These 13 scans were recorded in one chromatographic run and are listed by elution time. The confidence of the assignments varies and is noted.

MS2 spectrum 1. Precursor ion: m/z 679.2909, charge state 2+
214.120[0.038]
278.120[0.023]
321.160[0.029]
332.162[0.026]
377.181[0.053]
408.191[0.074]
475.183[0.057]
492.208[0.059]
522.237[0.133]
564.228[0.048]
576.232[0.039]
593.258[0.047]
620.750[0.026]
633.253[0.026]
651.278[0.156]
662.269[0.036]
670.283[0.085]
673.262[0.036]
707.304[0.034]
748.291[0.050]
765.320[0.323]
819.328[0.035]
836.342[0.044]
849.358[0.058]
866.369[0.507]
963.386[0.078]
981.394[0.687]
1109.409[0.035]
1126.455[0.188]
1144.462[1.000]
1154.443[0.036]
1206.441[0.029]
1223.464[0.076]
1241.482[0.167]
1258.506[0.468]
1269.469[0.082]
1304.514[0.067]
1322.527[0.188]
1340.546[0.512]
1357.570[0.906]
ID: VNYDTNENSC[Propionamide]K, 0.75
Marked peaks:
214.120[0.038] "b2"
278.120[0.023] "none"
321.160[0.029] "y2"
332.162[0.026] "none"
377.181[0.053] "b3"
408.191[0.074] "y3"
475.183[0.057] "b4-17"
492.208[0.059] "b4"
522.237[0.133] "y4"
564.228[0.048] "y9-17^2+"
576.232[0.039] "b5-17"
593.258[0.047] "b5"
620.750[0.026] "y10-18^2+"
633.253[0.026] "none"
651.278[0.156] "y5"
662.269[0.036] "none"
670.283[0.085] "precursor-18^2+"
673.262[0.036] "none"
707.304[0.034] "b6"
748.291[0.050] "y6-17"
765.320[0.323] "y6"
819.328[0.035] "b7-17"
836.342[0.044] "b7"
849.358[0.058] "none"
866.369[0.507] "y7"
963.386[0.078] "y8-18"
981.394[0.687] "y8"
1109.409[0.035] "none"
1126.455[0.188] "y9-18"
1144.462[1.000] "y9"
1154.443[0.036] "none"
1206.441[0.029] "none"
1223.464[0.076] "none"
1241.482[0.167] "y10-17"
1258.506[0.468] "y10"
1269.469[0.082] "none"
1304.514[0.067] "none"
1322.527[0.188] "none"
1340.546[0.512] "none"
1357.570[0.906] "precursor"

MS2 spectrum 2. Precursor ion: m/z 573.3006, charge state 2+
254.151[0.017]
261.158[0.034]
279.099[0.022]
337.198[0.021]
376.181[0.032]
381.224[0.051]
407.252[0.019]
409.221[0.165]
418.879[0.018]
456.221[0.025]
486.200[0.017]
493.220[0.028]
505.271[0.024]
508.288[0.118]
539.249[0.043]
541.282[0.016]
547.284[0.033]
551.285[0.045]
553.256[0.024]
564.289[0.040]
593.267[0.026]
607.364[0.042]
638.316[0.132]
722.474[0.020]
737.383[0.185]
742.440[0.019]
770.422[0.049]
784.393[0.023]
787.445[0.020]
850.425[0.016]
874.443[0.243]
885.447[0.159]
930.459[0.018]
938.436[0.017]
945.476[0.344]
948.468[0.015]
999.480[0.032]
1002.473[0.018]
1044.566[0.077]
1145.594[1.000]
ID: TVAHVVYDNK, 0.99
Marked peaks:
254.151[0.017] "b3-18"
261.158[0.034] "y2"
279.099[0.022] "int(YD)"
337.198[0.021] "none"
376.181[0.032] "y3"
381.224[0.051] "a4"
407.252[0.019] "none"
409.221[0.165] "b4"
418.879[0.018] "none"
456.221[0.025] "none"
486.200[0.017] "none"
493.220[0.028] "none"
505.271[0.024] "none"
508.288[0.118] "b5"
539.249[0.043] "y4"
541.282[0.016] "none"
547.284[0.033] "none"
551.285[0.045] "none"
553.256[0.024] "none"
564.289[0.040] "precursor-18^2+"
593.267[0.026] "none"
607.364[0.042] "b6"
638.316[0.132] "y5"
722.474[0.020] "none"
737.383[0.185] "y6"
742.440[0.019] "none"
770.422[0.049] "b7"
784.393[0.023] "none"
787.445[0.020] "none"
850.425[0.016] "none"
874.443[0.243] "y7"
885.447[0.159] "b8"
930.459[0.018] "none"
938.436[0.017] "none"
945.476[0.344] "y8"
948.468[0.015] "none"
999.480[0.032] "b9"
1002.473[0.018] "none"
1044.566[0.077] "y9"
1145.594[1.000] "precursor"

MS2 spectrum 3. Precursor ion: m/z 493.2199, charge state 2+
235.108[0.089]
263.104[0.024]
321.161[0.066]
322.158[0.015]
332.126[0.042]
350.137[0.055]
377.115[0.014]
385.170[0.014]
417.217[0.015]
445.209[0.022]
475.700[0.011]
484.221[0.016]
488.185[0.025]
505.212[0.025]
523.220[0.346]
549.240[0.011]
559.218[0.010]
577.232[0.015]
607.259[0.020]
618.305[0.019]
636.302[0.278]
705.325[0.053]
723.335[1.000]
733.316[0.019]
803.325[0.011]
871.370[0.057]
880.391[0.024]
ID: DFSISDC[Propionamide]K, 0.75
Marked peaks:
235.108[0.089] "a2"
263.104[0.024] "b2"
321.161[0.066] "y2"
322.158[0.015] "none"
332.126[0.042] "b3-18"
350.137[0.055] "b3"
377.115[0.014] "int(SDC[Propionamide])"
385.170[0.014] "none"
417.217[0.015] "none"
445.209[0.022] "b4-18"
475.700[0.011] "none"
484.221[0.016] "precursor-18^2+"
488.185[0.025] "none"
505.212[0.025] "y4-18"
523.220[0.346] "y4"
549.240[0.011] "none"
559.218[0.010] "none"
577.232[0.015] "none"
607.259[0.020] "none"
618.305[0.019] "none"
636.302[0.278] "y5"
705.325[0.053] "y6-18"
723.335[1.000] "y6"
733.316[0.019] "none"
803.325[0.011] "none"
871.370[0.057] "none"
880.391[0.024] "none"

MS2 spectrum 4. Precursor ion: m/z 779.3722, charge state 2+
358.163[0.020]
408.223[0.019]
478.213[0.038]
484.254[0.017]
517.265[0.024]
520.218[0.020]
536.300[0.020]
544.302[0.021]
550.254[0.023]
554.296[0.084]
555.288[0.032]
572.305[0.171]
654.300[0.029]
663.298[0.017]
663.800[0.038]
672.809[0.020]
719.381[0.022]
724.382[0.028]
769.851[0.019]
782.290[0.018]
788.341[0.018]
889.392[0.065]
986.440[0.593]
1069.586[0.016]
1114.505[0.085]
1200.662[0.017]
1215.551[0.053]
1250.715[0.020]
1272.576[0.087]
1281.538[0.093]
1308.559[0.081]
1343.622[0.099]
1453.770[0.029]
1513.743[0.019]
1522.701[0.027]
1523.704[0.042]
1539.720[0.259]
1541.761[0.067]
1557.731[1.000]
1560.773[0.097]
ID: TLAGTQPTFYC[Carbamidomethyl]E[Methyl]R, 0.80; else TLAGTQPTFYC[Carbamidomethyl]ER[Methyl], 0.10
Marked peaks (best match):
358.163[0.020] "none"
408.223[0.019] "none"
478.213[0.038] "y3"
484.254[0.017] "none"
517.265[0.024] "none"
520.218[0.020] "none"
536.300[0.020] "none"
544.302[0.021] "none"
550.254[0.023] "none"
554.296[0.084] "b6-18"
555.288[0.032] "b6-17"
572.305[0.171] "b6"
654.300[0.029] "none"
663.298[0.017] "y11-18^2+"
663.800[0.038] "y11-17^2+"
672.809[0.020] "none"
719.381[0.022] "none"
724.382[0.028] "none"
769.851[0.019] "none"
782.290[0.018] "none"
788.341[0.018] "y5"
889.392[0.065] "y6"
986.440[0.593] "y7"
1069.586[0.016] "none"
1114.505[0.085] "y8"
1200.662[0.017] "none"
1215.551[0.053] "y9"
1250.715[0.020] "none"
1272.576[0.087] "y10"
1281.538[0.093] "none"
1308.559[0.081] "none"
1343.622[0.099] "y11"
1453.770[0.029] "none"
1513.743[0.019] "none"
1522.701[0.027] "none"
1523.704[0.042] "none"
1539.720[0.259] "none"
1541.761[0.067] "none"
1557.731[1.000] "none"
1560.773[0.097] "none"

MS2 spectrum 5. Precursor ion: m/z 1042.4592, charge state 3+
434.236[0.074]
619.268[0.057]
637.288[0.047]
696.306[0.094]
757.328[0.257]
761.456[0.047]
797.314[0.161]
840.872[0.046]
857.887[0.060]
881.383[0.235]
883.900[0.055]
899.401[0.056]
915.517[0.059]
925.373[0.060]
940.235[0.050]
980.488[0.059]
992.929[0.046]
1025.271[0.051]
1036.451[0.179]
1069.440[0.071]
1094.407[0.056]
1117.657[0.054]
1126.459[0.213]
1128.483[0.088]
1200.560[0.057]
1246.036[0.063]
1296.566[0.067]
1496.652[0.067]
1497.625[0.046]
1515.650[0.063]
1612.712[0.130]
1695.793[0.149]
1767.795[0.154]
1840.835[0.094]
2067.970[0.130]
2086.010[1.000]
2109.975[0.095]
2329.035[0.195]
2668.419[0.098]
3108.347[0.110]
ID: TYSDAVC[Carbamidomethyl]GAGETTTVVTASQGSTN[Deamidated]AC[Carbamidomethyl]TADTK, 0.55
Marked peaks:
434.236[0.074] "none"
619.268[0.057] "b6-18"
637.288[0.047] "b6"
696.306[0.094] "none"
757.328[0.257] "y15^2+"
761.456[0.047] "none"
797.314[0.161] "b7"
840.872[0.046] "none"
857.887[0.060] "none"
881.383[0.235] "y8"
883.900[0.055] "none"
899.401[0.056] "none"
915.517[0.059] "none"
925.373[0.060] "b9"
940.235[0.050] "none"
980.488[0.059] "none"
992.929[0.046] "none"
1025.271[0.051] "none"
1036.451[0.179] "precursor-18^3+"
1069.440[0.071] "y10"
1094.407[0.056] "none"
1117.657[0.054] "none"
1126.459[0.213] "y11"
1128.483[0.088] "none"
1200.560[0.057] "none"
1246.036[0.063] "none"
1296.566[0.067] "none"
1496.652[0.067] "none"
1497.625[0.046] "none"
1515.650[0.063] "none"
1612.712[0.130] "b16"
1695.793[0.149] "none"
1767.795[0.154] "none"
1840.835[0.094] "none"
2067.970[0.130] "none"
2086.010[1.000] "none"
2109.975[0.095] "none"
2329.035[0.195] "y24"
2668.419[0.098] "none"
3108.347[0.110] "none"

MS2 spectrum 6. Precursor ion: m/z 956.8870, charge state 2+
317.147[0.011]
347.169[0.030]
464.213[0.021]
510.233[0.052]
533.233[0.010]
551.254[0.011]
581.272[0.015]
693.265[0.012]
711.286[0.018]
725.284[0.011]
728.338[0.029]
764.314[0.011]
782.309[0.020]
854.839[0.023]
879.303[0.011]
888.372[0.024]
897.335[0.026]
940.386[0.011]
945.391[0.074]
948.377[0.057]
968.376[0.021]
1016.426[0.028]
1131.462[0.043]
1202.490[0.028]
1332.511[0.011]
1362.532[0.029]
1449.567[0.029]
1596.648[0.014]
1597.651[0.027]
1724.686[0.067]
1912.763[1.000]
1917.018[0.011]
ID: TSQFSC[Carbamidomethyl]ADAGC[Carbamidomethyl]FAYGDR, 0.99
Marked peaks:
317.147[0.011] "b3"
347.169[0.030] "y3"
464.213[0.021] "b4"
510.233[0.052] "y4"
533.233[0.010] "b5-18"
551.254[0.011] "b5"
581.272[0.015] "y5"
693.265[0.012] "b6-18"
711.286[0.018] "b6"
725.284[0.011] "y13^2+"
728.338[0.029] "y6"
764.314[0.011] "b7-18"
782.309[0.020] "b7"
854.839[0.023] "none"
879.303[0.011] "none"
888.372[0.024] "y7"
897.335[0.026] "b8"
940.386[0.011] "a9"
945.391[0.074] "y8"
948.377[0.057] "precursor-17^2+"
968.376[0.021] "b9"
1016.426[0.028] "y9"
1131.462[0.043] "y10"
1202.490[0.028] "y11"
1332.511[0.011] "b12"
1362.532[0.029] "y12"
1449.567[0.029] "y13"
1596.648[0.014] "y14"
1597.651[0.027] "none"
1724.686[0.067] "y15"
1912.763[1.000] "precursor"
1917.018[0.011] "none"

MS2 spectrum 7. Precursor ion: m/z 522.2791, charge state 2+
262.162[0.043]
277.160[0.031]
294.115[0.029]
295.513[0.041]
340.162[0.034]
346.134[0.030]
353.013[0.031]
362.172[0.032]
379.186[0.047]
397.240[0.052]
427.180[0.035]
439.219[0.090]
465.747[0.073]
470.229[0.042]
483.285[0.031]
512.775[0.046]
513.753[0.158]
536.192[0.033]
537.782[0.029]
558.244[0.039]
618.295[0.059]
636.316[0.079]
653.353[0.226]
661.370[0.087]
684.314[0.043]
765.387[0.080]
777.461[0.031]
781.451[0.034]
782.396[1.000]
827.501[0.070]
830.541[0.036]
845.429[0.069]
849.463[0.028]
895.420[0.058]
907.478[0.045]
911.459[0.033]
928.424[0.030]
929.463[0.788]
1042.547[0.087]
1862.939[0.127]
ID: LFETLYEK picked at isotope +1, 0.98
Marked peaks:
262.162[0.043] "none"
277.160[0.031] "none"
294.115[0.029] "none"
295.513[0.041] "none"
340.162[0.034] "none"
346.134[0.030] "none"
353.013[0.031] "none"
362.172[0.032] "none"
379.186[0.047] "none"
397.240[0.052] "none"
427.180[0.035] "none"
439.219[0.090] "y3"
465.747[0.073] "none"
470.229[0.042] "none"
483.285[0.031] "none"
512.775[0.046] "precursor-18^2+"
513.753[0.158] "none"
536.192[0.033] "none"
537.782[0.029] "none"
558.244[0.039] "none"
618.295[0.059] "none"
636.316[0.079] "y5-17"
653.353[0.226] "y5"
661.370[0.087] "none"
684.314[0.043] "none"
765.387[0.080] "none"
777.461[0.031] "none"
781.451[0.034] "none"
782.396[1.000] "y6"
827.501[0.070] "none"
830.541[0.036] "none"
845.429[0.069] "none"
849.463[0.028] "none"
895.420[0.058] "none"
907.478[0.045] "none"
911.459[0.033] "y7-18"
928.424[0.030] "none"
929.463[0.788] "y7"
1042.547[0.087] "precursor"
1862.939[0.127] "none"

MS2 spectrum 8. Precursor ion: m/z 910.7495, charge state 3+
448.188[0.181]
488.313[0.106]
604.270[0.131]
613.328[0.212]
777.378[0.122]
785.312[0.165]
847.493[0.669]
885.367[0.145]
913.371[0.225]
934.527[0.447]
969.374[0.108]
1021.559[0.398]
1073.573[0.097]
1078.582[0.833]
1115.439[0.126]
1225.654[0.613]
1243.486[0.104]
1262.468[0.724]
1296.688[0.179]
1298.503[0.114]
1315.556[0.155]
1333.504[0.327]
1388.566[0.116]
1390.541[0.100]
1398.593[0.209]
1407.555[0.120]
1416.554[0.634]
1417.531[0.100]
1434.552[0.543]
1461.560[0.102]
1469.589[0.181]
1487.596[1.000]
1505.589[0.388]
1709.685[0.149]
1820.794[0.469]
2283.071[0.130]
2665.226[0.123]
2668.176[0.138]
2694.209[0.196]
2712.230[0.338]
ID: C[Propionamide]SSVSSYQSDM[Oxidation]ATAFGSSPYVIVEK, 0.70
Marked peaks:
448.188[0.181] "b4"
488.313[0.106] "y4"
604.270[0.131] "none"
613.328[0.212] "y11^2+"
777.378[0.122] "none"
785.312[0.165] "b7"
847.493[0.669] "y7"
885.367[0.145] "none"
913.371[0.225] "b8"
934.527[0.447] "y8"
969.374[0.108] "none"
1021.559[0.398] "y9"
1073.573[0.097] "none"
1078.582[0.833] "y10"
1115.439[0.126] "b10"
1225.654[0.613] "y11"
1243.486[0.104] "none"
1262.468[0.724] "b11"
1296.688[0.179] "y12"
1298.503[0.114] "none"
1315.556[0.155] "none"
1333.504[0.327] "b12"
1388.566[0.116] "none"
1390.541[0.100] "none"
1398.593[0.209] "none"
1407.555[0.120] "none"
1416.554[0.634] "b13-18"
1417.531[0.100] "b13-17"
1434.552[0.543] "b13"
1461.560[0.102] "none"
1469.589[0.181] "none"
1487.596[1.000] "b14-18"
1505.589[0.388] "b14"
1709.685[0.149] "b16"
1820.794[0.469] "none"
2283.071[0.130] "y21"
2665.226[0.123] "none"
2668.176[0.138] "none"
2694.209[0.196] "none"
2712.230[0.338] "none"

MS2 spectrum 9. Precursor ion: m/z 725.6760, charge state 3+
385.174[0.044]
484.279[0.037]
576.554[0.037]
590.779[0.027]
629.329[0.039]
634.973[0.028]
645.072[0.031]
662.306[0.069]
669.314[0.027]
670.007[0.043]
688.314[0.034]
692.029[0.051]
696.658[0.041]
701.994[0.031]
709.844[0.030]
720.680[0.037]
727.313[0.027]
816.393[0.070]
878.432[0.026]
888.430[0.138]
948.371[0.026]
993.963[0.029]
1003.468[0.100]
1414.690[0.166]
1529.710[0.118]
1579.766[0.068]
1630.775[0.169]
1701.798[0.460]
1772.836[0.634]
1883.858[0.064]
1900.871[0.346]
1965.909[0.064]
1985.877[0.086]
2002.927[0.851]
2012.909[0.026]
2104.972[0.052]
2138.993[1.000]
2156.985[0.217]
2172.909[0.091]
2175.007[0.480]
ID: ATTEAATDFHVE[Methyl]C[Carbamidomethyl]VFTYAK, 0.35
Marked peaks:
385.174[0.044] "b4-18"
484.279[0.037] "none"
576.554[0.037] "none"
590.779[0.027] "none"
629.329[0.039] "y5"
634.973[0.028] "none"
645.072[0.031] "none"
662.306[0.069] "none"
669.314[0.027] "none"
670.007[0.043] "none"
688.314[0.034] "none"
692.029[0.051] "none"
696.658[0.041] "none"
701.994[0.031] "y18^3+"
709.844[0.030] "none"
720.680[0.037] "none"
727.313[0.027] "none"
816.393[0.070] "none"
878.432[0.026] "none"
888.430[0.138] "y7"
948.371[0.026] "none"
993.963[0.029] "none"
1003.468[0.100] "none"
1414.690[0.166] "y11"
1529.710[0.118] "y12"
1579.766[0.068] "none"
1630.775[0.169] "y13"
1701.798[0.460] "y14"
1772.836[0.634] "y15"
1883.858[0.064] "y16-18"
1900.871[0.346] "none"
1965.909[0.064] "none"
1985.877[0.086] "none"
2002.927[0.851] "y17"
2012.909[0.026] "none"
2104.972[0.052] "none"
2138.993[1.000] "none"
2156.985[0.217] "none"
2172.909[0.091] "none"
2175.007[0.480] "precursor"

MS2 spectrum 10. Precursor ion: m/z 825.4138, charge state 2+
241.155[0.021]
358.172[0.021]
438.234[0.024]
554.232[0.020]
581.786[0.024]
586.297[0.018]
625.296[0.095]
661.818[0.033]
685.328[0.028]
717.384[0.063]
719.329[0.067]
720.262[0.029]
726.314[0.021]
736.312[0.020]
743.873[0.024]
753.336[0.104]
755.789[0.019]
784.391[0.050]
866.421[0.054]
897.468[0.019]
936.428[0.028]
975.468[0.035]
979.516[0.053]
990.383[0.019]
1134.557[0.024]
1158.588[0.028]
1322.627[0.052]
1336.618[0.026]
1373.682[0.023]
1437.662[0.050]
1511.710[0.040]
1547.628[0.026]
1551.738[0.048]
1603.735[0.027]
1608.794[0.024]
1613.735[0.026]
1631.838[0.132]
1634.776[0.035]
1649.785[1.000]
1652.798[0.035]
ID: VLDGN[Deamidated]GNIIQSEFDK, 0.65; else VLDGNGN[Deamidated]IIQSEFDK, 0.15
Marked peaks (best match):
241.155[0.021] "none"
358.172[0.021] "none"
438.234[0.024] "none"
554.232[0.020] "none"
581.786[0.024] "none"
586.297[0.018] "none"
625.296[0.095] "none"
661.818[0.033] "y12^2+"
685.328[0.028] "none"
717.384[0.063] "none"
719.329[0.067] "y13^2+"
720.262[0.029] "none"
726.314[0.021] "none"
736.312[0.020] "y6-17"
743.873[0.024] "none"
753.336[0.104] "y6"
755.789[0.019] "none"
784.391[0.050] "b8"
866.421[0.054] "y7"
897.468[0.019] "b9"
936.428[0.028] "none"
975.468[0.035] "none"
979.516[0.053] "y8"
990.383[0.019] "none"
1134.557[0.024] "none"
1158.588[0.028] "none"
1322.627[0.052] "y12"
1336.618[0.026] "none"
1373.682[0.023] "none"
1437.662[0.050] "y13"
1511.710[0.040] "none"
1547.628[0.026] "none"
1551.738[0.048] "none"
1603.735[0.027] "none"
1608.794[0.024] "none"
1613.735[0.026] "none"
1631.838[0.132] "none"
1634.776[0.035] "none"
1649.785[1.000] "none"
1652.798[0.035] "none"

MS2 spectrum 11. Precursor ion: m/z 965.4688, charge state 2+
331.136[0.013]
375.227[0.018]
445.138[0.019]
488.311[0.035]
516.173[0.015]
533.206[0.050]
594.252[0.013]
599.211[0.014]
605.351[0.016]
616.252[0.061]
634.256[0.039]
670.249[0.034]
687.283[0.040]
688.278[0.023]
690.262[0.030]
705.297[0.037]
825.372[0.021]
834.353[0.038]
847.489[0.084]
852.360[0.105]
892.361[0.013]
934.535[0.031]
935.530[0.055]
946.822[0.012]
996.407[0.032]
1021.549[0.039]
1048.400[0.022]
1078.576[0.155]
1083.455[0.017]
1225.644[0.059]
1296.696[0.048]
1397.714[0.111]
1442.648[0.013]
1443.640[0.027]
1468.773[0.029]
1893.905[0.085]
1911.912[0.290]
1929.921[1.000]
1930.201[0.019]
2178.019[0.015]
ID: QSDMATAFGSSPYVIVEK, 0.99
Marked peaks:
331.136[0.013] "none"
375.227[0.018] "y3"
445.138[0.019] "b4-17"
488.311[0.035] "y4"
516.173[0.015] "b5-17"
533.206[0.050] "b5"
594.252[0.013] "none"
599.211[0.014] "none"
605.351[0.016] "none"
616.252[0.061] "b6-18"
634.256[0.039] "b6"
670.249[0.034] "none"
687.283[0.040] "b7-18"
688.278[0.023] "b7-17"
690.262[0.030] "none"
705.297[0.037] "b7"
825.372[0.021] "none"
834.353[0.038] "b8-18"
847.489[0.084] "y7"
852.360[0.105] "b8"
892.361[0.013] "b9-17"
934.535[0.031] "y8"
935.530[0.055] "none"
946.822[0.012] "none"
996.407[0.032] "b10"
1021.549[0.039] "y9"
1048.400[0.022] "none"
1078.576[0.155] "y10"
1083.455[0.017] "b11"
1225.644[0.059] "y11"
1296.696[0.048] "y12"
1397.714[0.111] "y13"
1442.648[0.013] "b14"
1443.640[0.027] "none"
1468.773[0.029] "y14"
1893.905[0.085] "none"
1911.912[0.290] "none"
1929.921[1.000] "none"
1930.201[0.019] "none"
2178.019[0.015] "none"

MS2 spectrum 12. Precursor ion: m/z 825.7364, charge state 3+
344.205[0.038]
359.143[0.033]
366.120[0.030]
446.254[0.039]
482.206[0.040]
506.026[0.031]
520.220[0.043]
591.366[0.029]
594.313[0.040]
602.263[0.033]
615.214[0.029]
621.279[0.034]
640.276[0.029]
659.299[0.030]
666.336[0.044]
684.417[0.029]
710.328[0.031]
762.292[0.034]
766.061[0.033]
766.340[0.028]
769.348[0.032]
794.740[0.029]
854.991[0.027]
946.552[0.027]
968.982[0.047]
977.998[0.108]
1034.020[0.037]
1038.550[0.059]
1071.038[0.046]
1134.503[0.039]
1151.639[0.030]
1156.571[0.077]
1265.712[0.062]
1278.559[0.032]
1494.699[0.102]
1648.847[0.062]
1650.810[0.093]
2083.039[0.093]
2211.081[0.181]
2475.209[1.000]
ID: unknown

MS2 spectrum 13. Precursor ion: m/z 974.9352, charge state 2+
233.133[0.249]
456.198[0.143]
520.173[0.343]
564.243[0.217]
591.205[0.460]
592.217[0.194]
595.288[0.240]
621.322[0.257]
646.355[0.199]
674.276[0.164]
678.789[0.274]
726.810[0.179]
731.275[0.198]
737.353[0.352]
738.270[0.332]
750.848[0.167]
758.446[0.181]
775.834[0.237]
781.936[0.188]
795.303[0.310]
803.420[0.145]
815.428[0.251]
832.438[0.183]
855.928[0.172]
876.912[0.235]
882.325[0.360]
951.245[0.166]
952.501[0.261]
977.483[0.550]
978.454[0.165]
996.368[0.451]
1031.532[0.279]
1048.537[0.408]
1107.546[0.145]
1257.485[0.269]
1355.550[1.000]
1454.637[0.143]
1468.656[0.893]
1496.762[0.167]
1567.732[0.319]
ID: DDM[Oxidation]AAAFGSNPYVIVEAY, 0.99
Marked peaks:
233.133[0.249] "none"
456.198[0.143] "none"
520.173[0.343] "b5"
564.243[0.217] "none"
591.205[0.460] "b6"
592.217[0.194] "none"
595.288[0.240] "none"
621.322[0.257] "none"
646.355[0.199] "none"
674.276[0.164] "b7-64"
678.789[0.274] "none"
726.810[0.179] "none"
731.275[0.198] "none"
737.353[0.352] "none"
738.270[0.332] "b7"
750.848[0.167] "none"
758.446[0.181] "none"
775.834[0.237] "none"
781.936[0.188] "none"
795.303[0.310] "b8"
803.420[0.145] "none"
815.428[0.251] "none"
832.438[0.183] "none"
855.928[0.172] "none"
876.912[0.235] "none"
882.325[0.360] "b9"
951.245[0.166] "none"
952.501[0.261] "none"
977.483[0.550] "none"
978.454[0.165] "none"
996.368[0.451] "b10"
1031.532[0.279] "none"
1048.537[0.408] "none"
1107.546[0.145] "none"
1257.485[0.269] "none"
1355.550[1.000] "b13"
1454.637[0.143] "none"
1468.656[0.893] "b14"
1496.762[0.167] "none"
1567.732[0.319] "b15"

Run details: The sample was taken from Phytophthora nicotianae. Recorded for this sample: material: zoospore cell body membrane fraction; time: zoospore stage; medium: V8 liquid medium, then 2% water agar for 7 days, zoospores released in water; extract: membrane-enriched (Mem-PER), SDS-PAGE gel band in-gel tryptic digest. The proteins were cleaved with trypsin. The mass spectrometer used for acquisition was timsTOF Pro.